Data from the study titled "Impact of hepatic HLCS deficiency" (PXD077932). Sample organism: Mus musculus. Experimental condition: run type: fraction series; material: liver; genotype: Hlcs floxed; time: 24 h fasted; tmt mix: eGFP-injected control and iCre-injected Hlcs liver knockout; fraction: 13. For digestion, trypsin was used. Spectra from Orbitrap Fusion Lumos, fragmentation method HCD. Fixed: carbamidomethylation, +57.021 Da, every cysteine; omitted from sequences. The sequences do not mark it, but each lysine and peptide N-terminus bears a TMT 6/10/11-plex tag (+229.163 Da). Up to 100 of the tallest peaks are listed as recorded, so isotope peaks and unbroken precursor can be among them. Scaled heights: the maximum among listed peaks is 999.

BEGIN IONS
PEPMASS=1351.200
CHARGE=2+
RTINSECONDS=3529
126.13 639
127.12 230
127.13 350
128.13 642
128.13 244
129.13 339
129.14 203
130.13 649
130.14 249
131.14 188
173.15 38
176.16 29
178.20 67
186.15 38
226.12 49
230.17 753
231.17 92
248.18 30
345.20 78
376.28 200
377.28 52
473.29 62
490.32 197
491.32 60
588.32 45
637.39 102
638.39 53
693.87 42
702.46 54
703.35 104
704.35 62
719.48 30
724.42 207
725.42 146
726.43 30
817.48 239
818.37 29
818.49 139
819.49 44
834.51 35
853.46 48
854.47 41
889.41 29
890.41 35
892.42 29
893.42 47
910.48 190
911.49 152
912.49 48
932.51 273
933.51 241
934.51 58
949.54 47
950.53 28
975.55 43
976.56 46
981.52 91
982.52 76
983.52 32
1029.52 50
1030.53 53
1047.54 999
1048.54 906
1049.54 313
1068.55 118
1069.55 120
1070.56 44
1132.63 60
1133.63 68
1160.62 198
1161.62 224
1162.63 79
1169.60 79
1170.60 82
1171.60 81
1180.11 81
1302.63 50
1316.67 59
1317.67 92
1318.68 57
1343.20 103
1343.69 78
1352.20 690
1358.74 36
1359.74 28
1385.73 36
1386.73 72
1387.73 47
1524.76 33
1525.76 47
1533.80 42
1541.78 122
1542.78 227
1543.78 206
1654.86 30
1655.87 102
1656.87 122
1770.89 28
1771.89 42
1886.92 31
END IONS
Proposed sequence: DKDDDLPQFTSAGESFNK
ID confidence: firm
PTMs: only the fixed ones; Molecular formula: C110[13C]12H188N25[15N]3O40; Theoretical neutral mass: 2700.3851 Da; Share of listed intensity explained: 82%; Source protein: Cytosol aminopeptidase (Lap3, Q9CPY7); Organism: Mus musculus; Precursor neutral mass: 2700.385 Da; Order taken from the database: P7-Q8
Ions assigned: 126.13 = reporter ion | 127.12 = reporter ion | 127.13 = reporter ion | 128.13 = reporter ion | 128.13 = reporter ion | 129.13 = reporter ion | 129.14 = reporter ion | 130.13 = reporter ion | 130.14 = reporter ion | 131.14 = reporter ion | 226.12 = int. PQ | 230.17 = tag ion | 231.17 = tag ion isotope | 345.20 = b1+ | 376.28 = y1+ | 377.28 = y1+ isotope | 473.29 = y2-NH3+ | 490.32 = y2+ | 491.32 = y2+ isotope | 588.32 = int. KDD | 637.39 = y3+ | 638.39 = y3+ isotope | 702.46 = b2+ | 703.35 = int. KDDD | 704.35 = int. KDDD isotope | 724.42 = y4+ | 725.42 = y4+ isotope | 726.43 = y4+ 2nd isotope | 817.48 = b3+ | 818.49 = b3+ isotope | 819.49 = b3+ 2nd isotope | 853.46 = y5+ | 854.47 = y5+ isotope | 910.48 = y6+ | 911.49 = y6+ isotope | 912.49 = y6+ 2nd isotope | 932.51 = b4+ | 933.51 = b4+ isotope | 934.51 = b4+ 2nd isotope | 981.52 = y7+ | 982.52 = y7+ isotope | 983.52 = y7+ 2nd isotope | 1029.52 = b5-H2O+ | 1030.53 = b5-H2O+ isotope | 1047.54 = b5+ | 1048.54 = b5+ isotope | 1049.54 = b5+ 2nd isotope | 1068.55 = y8+ | 1069.55 = y8+ isotope | 1070.56 = y8+ 2nd isotope | 1132.63 = a6+ | 1133.63 = a6+ isotope | 1160.62 = b6+ | 1161.62 = b6+ isotope | 1162.63 = b6+ 2nd isotope | 1169.60 = y9+ | 1170.60 = y9+ isotope | 1171.60 = y9+ 2nd isotope | 1316.67 = y10+ | 1317.67 = y10+ isotope | 1318.68 = y10+ 2nd isotope | 1385.73 = b8+ | 1524.76 = y12-NH3+ | 1525.76 = y12-NH3+ isotope | 1541.78 = y12+ | 1654.86 = y13+